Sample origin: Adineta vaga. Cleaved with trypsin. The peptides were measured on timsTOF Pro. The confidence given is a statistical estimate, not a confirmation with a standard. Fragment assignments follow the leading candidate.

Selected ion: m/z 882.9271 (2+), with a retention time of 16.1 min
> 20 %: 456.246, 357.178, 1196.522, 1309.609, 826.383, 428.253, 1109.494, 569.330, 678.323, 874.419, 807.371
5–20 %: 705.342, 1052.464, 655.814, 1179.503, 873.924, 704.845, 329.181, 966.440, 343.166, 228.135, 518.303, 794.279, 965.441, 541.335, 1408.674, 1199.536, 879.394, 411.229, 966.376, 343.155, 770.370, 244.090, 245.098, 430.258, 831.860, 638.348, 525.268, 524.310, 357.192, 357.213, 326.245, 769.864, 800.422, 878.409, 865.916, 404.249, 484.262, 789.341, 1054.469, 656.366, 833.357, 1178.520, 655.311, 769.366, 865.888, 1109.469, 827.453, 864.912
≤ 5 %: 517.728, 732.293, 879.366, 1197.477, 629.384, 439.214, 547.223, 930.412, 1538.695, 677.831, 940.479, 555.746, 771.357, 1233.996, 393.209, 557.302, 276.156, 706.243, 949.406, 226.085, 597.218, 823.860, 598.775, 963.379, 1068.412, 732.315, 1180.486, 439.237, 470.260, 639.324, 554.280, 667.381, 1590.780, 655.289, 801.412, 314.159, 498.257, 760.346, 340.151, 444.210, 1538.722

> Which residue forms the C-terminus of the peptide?
K (lysine).

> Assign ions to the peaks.
276.156 [y2 +EK]; 404.249 [y3 +K]; 518.303 [y4 +N]; 678.323 [y5 +C[Carbamidomethyl]]; 807.371 [y6 +E]; 878.409 [y7 +A]; 965.441 [y8 +S]; 1052.464 [y9 +S]; 1109.494 [y10 +G]; 1196.522 [y11 +S]; 598.775 [y11²⁺]; 1309.609 [y12 +I]; 655.311 [y12²⁺]; 1408.674 [y13 +V]; 704.845 [y13²⁺]; 769.366 [y14²⁺ +E]; 826.383 [y15²⁺ +N]; 228.135 [b2 +IN]; 357.178 [b3 +E]; 456.246 [b4 +V]; 569.330 [b5 +I]; 656.366 [b6 +S]; 800.422 [b8 +GS]; 517.728 [y9-H2O²⁺]; 1178.520 [y11-H2O]; 1179.503 [y11-NH3]; 340.151 [b3-NH3]; 439.214 [b4-NH3]; 638.348 [b6-H2O]; 940.479 [b10-H2O]; 329.181 [a3]; 428.253 [a4]; 541.335 [a5]; 873.924 [precursor-H2O²⁺]; 874.419 [precursor-NH3²⁺]; 357.213 [internal VISG]; 705.342 [y13²⁺+i]; 769.864 [y14²⁺+i]; 770.370 [y14²⁺+2i]

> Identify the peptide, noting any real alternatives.
INEVISGSSAEC[Carbamidomethyl]NKEK (confident, 99%)

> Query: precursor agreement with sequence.
Computed m/z 882.9253, giving +2.1 ppm error.

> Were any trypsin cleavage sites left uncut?
The sequence shows 1: after K14.

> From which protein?
Glycosyltransferase family 32 protein (XAT740_LOCUS46580, A0A815ZZI3, Adineta ricciae), residues 343 to 358; the same sequence is also encoded elsewhere (other genes: 1).

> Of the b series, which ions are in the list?
b2, b3, b4, b5, b6 and b8.